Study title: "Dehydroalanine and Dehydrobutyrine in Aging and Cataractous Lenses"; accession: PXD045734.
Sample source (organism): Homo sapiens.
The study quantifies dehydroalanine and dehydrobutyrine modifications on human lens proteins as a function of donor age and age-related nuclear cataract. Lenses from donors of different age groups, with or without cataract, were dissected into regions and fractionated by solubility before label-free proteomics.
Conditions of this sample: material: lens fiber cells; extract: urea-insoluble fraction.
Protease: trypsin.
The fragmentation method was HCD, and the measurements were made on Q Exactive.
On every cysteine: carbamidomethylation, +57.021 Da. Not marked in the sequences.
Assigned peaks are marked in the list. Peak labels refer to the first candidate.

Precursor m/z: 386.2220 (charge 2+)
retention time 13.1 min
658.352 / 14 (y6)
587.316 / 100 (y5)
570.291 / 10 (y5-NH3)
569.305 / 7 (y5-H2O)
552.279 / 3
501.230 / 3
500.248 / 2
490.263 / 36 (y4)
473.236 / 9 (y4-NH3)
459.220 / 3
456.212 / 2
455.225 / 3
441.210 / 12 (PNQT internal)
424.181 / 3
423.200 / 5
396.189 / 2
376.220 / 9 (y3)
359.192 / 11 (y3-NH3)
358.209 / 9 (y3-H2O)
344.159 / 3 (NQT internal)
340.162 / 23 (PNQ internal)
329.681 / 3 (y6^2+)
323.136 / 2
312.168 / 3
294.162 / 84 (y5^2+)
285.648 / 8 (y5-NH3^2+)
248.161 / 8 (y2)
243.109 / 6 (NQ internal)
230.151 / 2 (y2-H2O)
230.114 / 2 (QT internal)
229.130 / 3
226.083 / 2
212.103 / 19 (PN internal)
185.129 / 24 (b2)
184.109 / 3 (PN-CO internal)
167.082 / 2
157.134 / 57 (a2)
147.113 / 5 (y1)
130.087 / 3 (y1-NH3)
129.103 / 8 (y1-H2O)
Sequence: LAPNQTK - secure
Chemical formula: C33H58N10O11
Matched intensity: 92%
Bond coverage: 6 of 6
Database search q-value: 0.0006
Species: Homo sapiens
Neutral mass: 770.429 Da